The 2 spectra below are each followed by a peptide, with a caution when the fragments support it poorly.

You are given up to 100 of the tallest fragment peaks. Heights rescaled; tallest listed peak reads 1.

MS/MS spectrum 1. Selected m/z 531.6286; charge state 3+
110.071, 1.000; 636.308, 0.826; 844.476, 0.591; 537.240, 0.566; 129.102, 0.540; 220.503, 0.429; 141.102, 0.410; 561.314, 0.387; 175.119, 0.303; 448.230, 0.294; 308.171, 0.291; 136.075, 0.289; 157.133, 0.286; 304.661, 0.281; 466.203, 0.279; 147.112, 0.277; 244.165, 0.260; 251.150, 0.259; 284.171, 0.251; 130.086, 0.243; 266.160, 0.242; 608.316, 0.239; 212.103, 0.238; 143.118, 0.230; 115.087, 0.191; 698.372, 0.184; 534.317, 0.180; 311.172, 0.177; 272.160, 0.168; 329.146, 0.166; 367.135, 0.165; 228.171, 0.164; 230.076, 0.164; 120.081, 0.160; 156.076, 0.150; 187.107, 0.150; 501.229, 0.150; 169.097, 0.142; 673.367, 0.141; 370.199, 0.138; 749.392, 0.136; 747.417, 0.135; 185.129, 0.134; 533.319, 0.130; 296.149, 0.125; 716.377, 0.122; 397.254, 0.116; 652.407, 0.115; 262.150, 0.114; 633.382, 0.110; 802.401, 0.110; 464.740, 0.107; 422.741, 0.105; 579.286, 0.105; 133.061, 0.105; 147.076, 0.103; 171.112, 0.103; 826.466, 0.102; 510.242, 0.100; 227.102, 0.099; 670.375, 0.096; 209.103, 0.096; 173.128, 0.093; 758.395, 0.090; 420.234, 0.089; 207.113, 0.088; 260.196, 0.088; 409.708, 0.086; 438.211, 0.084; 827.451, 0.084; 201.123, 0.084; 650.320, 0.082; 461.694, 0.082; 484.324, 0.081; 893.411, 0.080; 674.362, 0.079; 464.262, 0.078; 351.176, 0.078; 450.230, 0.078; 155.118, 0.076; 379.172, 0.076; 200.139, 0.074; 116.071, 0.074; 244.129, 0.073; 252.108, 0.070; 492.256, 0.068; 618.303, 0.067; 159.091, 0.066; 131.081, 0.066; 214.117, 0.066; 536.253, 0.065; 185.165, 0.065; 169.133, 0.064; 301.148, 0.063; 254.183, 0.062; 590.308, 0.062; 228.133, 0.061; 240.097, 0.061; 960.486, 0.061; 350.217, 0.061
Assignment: VAHNN[Deamidated]VLPNVHLHK
Posterior probability: 80%
Other candidates: VAHN[Deamidated]NVLPNVHLHK (15%)
The peaks do not settle the modification site.
Taxon: Plasmodium falciparum
Peak assignments, taking the likeliest candidate: 147.11: y1 | 284.17: y2 | 397.25: y3 | 534.32: y4 | 633.38: y5 | 747.42: y6 | 844.48: y7 | 422.74: y7 2+ | 171.11: b2 | 308.17: b3 | 537.24: b5 | 636.31: b6 | 749.39: b7 | 960.49: b9 | 129.10: y1-H2O | 130.09: y1-NH3 | 266.16: y2-H2O | 827.45: y7-NH3 | 618.30: b6-H2O | 143.12: a2 | 608.32: a6 | 311.17: int(PNV) | 329.15: int(NN[Deamidated]V) | 350.22: int(VHL) | 351.18: int(NVH) | 367.14: int(HNN[Deamidated]) | 448.23: int(PNVH) | 464.26: int(NVHL) | 466.20: int(HNN[Deamidated]V) | 561.31: int(PNVHL) | 698.37: int(PNVHLH) | 110.07: imm(H)

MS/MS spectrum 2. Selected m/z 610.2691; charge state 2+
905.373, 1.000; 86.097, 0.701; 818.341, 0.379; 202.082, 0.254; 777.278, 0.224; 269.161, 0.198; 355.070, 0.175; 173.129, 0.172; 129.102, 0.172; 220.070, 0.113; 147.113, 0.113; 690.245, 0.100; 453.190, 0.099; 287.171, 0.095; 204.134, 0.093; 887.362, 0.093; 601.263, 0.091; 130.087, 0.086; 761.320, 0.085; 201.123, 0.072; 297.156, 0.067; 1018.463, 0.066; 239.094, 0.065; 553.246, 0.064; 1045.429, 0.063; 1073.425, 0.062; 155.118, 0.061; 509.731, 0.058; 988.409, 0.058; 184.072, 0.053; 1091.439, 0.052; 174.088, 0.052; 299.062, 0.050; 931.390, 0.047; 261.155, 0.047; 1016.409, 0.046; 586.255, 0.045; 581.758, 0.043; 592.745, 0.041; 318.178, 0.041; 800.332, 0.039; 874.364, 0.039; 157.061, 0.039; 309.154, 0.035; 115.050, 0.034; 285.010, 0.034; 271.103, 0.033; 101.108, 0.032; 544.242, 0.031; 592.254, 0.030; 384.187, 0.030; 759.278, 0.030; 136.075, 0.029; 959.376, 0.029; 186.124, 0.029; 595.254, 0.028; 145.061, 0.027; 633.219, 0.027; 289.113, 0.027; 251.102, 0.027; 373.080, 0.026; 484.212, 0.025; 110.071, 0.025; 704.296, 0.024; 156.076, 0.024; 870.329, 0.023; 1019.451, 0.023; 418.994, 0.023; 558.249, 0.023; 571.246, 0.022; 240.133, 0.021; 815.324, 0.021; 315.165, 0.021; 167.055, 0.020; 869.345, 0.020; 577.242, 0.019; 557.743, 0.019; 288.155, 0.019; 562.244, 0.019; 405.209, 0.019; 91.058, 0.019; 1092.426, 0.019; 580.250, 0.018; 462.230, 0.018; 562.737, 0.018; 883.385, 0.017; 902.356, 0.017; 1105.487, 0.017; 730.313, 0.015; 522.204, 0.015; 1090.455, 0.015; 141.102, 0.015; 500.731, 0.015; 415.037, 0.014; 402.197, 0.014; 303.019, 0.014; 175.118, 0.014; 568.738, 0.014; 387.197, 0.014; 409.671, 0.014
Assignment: [Carbamidomethyl]-GSLHM[Oxidation]DNMNK
Posterior probability: 40%
Other candidates: [Carbamidomethyl]-GSLHMDNM[Oxidation]NK (35%); something unlisted (25%)
The peaks do not settle the modification site.
Peak assignments, taking the likeliest candidate: 147.11: y1 | 261.16: y2 | 905.37: y7 | 453.19: y7 2+ | 1018.46: y8 | 509.73: y8 2+ | 1105.49: y9 | 553.25: y9 2+ | 115.05: b1 | 202.08: b2 | 315.17: b3 | 959.38: b8 | 1073.43: b9 | 129.10: y1-H2O | 130.09: y1-NH3 | 887.36: y7-H2O | 500.73: y8-H2O 2+ | 544.24: y9-H2O 2+ | 184.07: b2-H2O | 297.16: b3-H2O | 174.09: a2 | 287.17: a3 | 1045.43: a9 | 601.26: prec-H2O 2+ | 173.13: int(SL-CO) | 201.12: int(SL) | 86.10: imm(L/I) | 101.11: imm(K) | 110.07: imm(H)

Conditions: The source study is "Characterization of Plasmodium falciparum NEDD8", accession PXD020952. The sample was prepared from Plasmodium falciparum D10. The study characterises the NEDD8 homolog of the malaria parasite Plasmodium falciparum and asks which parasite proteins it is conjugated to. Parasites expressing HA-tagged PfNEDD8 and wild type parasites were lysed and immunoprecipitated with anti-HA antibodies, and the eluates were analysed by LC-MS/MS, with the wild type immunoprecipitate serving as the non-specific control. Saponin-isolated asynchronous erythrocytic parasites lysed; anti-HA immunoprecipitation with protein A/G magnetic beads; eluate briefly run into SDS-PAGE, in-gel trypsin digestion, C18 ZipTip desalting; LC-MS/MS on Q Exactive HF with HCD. Recorded for this sample: strain: D10; material: asexual erythrocytic stage parasites (saponin-isolated); genotype: expressing HA-tagged PfNEDD8; treatment: anti-HA immunoprecipitation; medium: RPMI1640-albumax in human erythrocytes; time: asynchronous culture; extract: anti-HA immunoprecipitate, in-gel trypsin digest. The peptides come from proteins digested with trypsin. The mass spectrometer used was Q Exactive HF, with HCD as the fragmentation method.